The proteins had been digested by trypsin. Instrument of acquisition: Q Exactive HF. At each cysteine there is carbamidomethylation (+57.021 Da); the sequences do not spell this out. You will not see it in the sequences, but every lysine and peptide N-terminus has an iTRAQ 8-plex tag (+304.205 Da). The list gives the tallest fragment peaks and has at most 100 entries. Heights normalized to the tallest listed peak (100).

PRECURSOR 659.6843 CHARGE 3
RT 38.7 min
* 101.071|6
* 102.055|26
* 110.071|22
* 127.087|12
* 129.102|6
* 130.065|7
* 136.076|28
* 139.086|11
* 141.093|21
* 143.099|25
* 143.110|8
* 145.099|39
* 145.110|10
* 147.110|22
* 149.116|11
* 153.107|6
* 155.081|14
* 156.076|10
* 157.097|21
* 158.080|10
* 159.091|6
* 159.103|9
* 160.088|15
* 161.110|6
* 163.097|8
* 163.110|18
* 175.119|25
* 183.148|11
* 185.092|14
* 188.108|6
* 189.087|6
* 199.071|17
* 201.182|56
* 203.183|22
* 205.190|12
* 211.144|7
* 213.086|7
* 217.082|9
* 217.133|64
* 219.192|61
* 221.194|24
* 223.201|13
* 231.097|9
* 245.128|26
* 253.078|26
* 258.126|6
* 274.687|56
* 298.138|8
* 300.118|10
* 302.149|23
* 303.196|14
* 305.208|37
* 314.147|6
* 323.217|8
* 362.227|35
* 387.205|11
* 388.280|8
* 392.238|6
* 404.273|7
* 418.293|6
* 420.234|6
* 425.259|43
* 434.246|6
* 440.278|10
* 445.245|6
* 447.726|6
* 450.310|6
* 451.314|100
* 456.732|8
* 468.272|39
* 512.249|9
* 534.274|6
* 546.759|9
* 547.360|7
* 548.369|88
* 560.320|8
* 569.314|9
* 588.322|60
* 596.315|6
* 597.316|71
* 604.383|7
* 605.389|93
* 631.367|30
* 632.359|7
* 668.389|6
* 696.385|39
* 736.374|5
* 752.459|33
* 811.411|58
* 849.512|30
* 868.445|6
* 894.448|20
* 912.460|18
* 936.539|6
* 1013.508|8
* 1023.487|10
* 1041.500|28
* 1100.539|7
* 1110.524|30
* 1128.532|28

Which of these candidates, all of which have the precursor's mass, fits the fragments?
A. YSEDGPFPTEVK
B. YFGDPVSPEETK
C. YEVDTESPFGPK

C = YEVDTESPFGPK. b and y ions with a match: 3 for A, 2 for B and 16 for C.

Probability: 0.99
Fragment matches: {"imm(E)": 102.055, "int GP-CO": 127.087, "imm(Y)": 136.076, "int GP": 155.081, "int SP-CO": 157.097, "int SP": 185.092, "int DT-CO": 189.087, "int DT-H2O": 199.071, "int TE-H2O": 213.086, "int DT": 217.082, "int PF-CO": 217.133, "int TE": 231.097, "int PF": 245.128, "y2 2+": 274.687, "int PFG": 302.149, "y3 2+": 303.196, "y5 2+": 425.259, "a1": 440.278, "y1": 451.314, "b1": 468.272, "y2": 548.369, "b2": 597.316, "y3": 605.389, "a3": 668.389, "b3": 696.385, "y4": 752.459, "b4": 811.411, "y5": 849.512, "b5-H2O": 894.448, "b5": 912.460, "y6": 936.539, "a6": 1013.508, "b6-H2O": 1023.487, "b6": 1041.500, "a7": 1100.539, "b7-H2O": 1110.524, "b7": 1128.532}